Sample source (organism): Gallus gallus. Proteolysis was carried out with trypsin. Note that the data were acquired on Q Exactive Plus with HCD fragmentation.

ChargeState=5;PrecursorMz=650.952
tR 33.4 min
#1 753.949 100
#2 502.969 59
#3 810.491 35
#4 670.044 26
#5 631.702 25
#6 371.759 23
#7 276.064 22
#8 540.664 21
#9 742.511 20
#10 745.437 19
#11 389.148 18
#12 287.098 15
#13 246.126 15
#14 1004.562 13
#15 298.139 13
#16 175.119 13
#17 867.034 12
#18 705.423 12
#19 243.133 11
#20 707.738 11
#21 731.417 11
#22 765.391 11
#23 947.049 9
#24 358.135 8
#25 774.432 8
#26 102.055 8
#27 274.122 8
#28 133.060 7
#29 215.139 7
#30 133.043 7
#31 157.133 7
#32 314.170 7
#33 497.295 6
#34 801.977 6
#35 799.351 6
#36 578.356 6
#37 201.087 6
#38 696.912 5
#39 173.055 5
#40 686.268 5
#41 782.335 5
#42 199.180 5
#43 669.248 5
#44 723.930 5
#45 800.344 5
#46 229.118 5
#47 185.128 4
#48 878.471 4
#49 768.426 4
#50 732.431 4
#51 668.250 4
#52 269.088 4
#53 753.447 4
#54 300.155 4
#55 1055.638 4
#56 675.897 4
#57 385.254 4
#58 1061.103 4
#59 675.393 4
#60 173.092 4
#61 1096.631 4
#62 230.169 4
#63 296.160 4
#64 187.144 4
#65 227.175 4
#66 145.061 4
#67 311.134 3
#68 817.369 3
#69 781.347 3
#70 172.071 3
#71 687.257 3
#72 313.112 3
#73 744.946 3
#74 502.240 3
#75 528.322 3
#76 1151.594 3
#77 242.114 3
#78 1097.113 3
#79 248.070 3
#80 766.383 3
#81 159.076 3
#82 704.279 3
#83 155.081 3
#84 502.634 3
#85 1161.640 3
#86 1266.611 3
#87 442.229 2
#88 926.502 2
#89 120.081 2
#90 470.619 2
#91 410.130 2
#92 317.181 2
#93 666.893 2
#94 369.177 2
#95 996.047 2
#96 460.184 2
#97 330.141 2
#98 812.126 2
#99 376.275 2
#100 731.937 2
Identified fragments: 175.119 -> y_1+, 385.254 -> y_3+, 742.511 -> y_4+, 371.759 -> y_4++, 1055.638 -> y_7+, 528.322 -> y_7++, 705.423 -> y_10++, 470.619 -> y_10+++, 753.949 -> y_11++, 502.969 -> y_11+++, 810.491 -> y_12++, 540.664 -> y_12+++, 867.034 -> y_13++, 578.356 -> y_13+++, 947.049 -> y_14++, 631.702 -> y_14+++, 1004.562 -> y_15++, 670.044 -> y_15+++, 1061.103 -> y_16++, 707.738 -> y_16+++, 1096.631 -> y_17++, 731.417 -> y_17+++, 774.432 -> y_18+++, 812.126 -> y_19+++, 173.055 -> b_2+, 287.098 -> b_3+, 358.135 -> b_4+, 704.279 -> b_8+, 817.369 -> b_9+, 696.912 -> y_10-NH3++, 744.946 -> y_11-H2O++, 745.437 -> y_11-NH3++, 801.977 -> y_12-NH3++, 996.047 -> y_15-NH3++, 269.088 -> b_3-H2O+, 686.268 -> b_8-H2O+, 687.257 -> b_8-NH3+, 799.351 -> b_9-H2O+, 800.344 -> b_9-NH3+, 145.061 -> a_2+, 330.141 -> a_4+, 157.133 -> internal-AL-CO, 159.076 -> internal-AS, 172.071 -> internal-GN, 173.092 -> internal-EA-CO, 185.128 -> internal-AL, 187.144 -> internal-TL-CO, 199.180 -> internal-LL-CO, 201.087 -> internal-EA, 215.139 -> internal-TL, 227.175 -> internal-LL, 229.118 -> internal-LD, 243.133 -> internal-LE, 246.126 -> internal-C[Carbamidomethyl]I-CO, 248.070 -> internal-DC[Carbamidomethyl]-CO, 274.122 -> internal-C[Carbamidomethyl]I, 276.064 -> internal-DC[Carbamidomethyl], 296.160 -> internal-PPT, 300.155 -> internal-ALD, 314.170 -> internal-LEA, 389.148 -> internal-LDC[Carbamidomethyl], 460.184 -> internal-ALDC[Carbamidomethyl], 102.055 -> immonium E, 133.043 -> immonium C(cam), 230.169 -> tag ion
Proposed sequence: DGNASGTTLLEALDC[Carbamidomethyl]ILPPTRPTDK[TMT6plex]PLR (99%)
Modifications: carbamidomethylation on C15 and a TMT 6/10/11-plex tag on K25
Molecular formula: C137[13C]4H237N38[15N]O46S
Share of listed intensity explained: 84%
Bonds covered: 18 of 27
Measured neutral mass: 3249.724 Da